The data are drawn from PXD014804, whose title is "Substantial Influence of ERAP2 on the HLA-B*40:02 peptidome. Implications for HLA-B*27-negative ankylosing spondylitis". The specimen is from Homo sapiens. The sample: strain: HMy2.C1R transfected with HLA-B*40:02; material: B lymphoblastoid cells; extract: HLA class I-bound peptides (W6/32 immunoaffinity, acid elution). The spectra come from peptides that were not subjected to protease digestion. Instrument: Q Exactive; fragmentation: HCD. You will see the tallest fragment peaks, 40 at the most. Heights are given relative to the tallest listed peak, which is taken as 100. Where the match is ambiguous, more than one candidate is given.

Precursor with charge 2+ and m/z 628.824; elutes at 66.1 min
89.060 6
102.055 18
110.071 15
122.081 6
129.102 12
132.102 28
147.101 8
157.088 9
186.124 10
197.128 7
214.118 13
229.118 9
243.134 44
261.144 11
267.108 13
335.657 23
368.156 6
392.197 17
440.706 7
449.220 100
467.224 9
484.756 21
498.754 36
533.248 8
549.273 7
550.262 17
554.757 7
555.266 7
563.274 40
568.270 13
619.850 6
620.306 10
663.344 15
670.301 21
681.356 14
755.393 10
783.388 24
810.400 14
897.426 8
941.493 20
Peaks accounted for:
mz,ion
132.102,y1 +L
261.144,y2 +E
533.248,b4
670.301,b5 +H
335.657,b5++
783.388,b6 +I
392.197,b6++
897.426,b7 +N
449.220,b7++
498.754,b8++ +V
563.274,b9++ +E
243.134,y2-H2O
440.706,b7-NH3++
554.757,b9-NH3++
755.393,a6
620.306,precursor-NH3++
186.124,internal NV-CO
214.118,internal NV
229.118,internal VE
102.055,imm E
110.071,imm H
Assignment: RDFNHINVEL
Chance of being right: 99%
Other contenders: none
Modified residues: none | Formula: C55H85N17O17 | Theoretical neutral mass: 1255.6309 Da | Protein: Large ribosomal subunit protein uL6 (RPL9, P32969) | Measured neutral mass: 1255.633 Da | Order taken from the database: R1-N4